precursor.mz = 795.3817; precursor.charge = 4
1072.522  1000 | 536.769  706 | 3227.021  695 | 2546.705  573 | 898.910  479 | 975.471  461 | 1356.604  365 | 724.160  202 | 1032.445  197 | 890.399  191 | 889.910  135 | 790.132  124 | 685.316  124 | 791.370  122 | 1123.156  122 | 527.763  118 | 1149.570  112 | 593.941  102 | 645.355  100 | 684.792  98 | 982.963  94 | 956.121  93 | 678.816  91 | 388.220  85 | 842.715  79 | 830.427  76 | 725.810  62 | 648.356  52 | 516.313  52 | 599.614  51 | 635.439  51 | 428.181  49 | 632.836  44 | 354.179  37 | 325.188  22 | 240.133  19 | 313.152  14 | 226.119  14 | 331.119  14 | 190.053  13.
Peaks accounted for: b1 = 190.053, int. QP = 226.119, int. PAA = 240.133, int. QSP = 313.152, int. PVQ = 325.188, int. QPQ = 354.179, y4 = 388.220, int. PGGTD = 428.181, y5 = 516.313, y11-H2O²⁺ = 527.763, y11²⁺ = 536.769, b16³⁺ = 599.614, y6 = 645.355, b12²⁺ = 678.816, b14²⁺ = 791.370, b16-H2O²⁺ = 889.910, b16-NH3²⁺ = 890.399, b16²⁺ = 898.910, y10 = 975.471, b18²⁺ = 982.963, b9 = 1032.445, y11 = 1072.522, b12 = 1356.604
Rank 1: (+42.01)-M(+15.99)EEGGRDKAPVQPQQSPAAAPGGTDEKPSGK (prob. 0.90)
Mass error: -0.6 ppm
Intensity explained: 63%
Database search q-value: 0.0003
Measured neutral mass: 3177.498 Da

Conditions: The enzyme used for digestion was trypsin.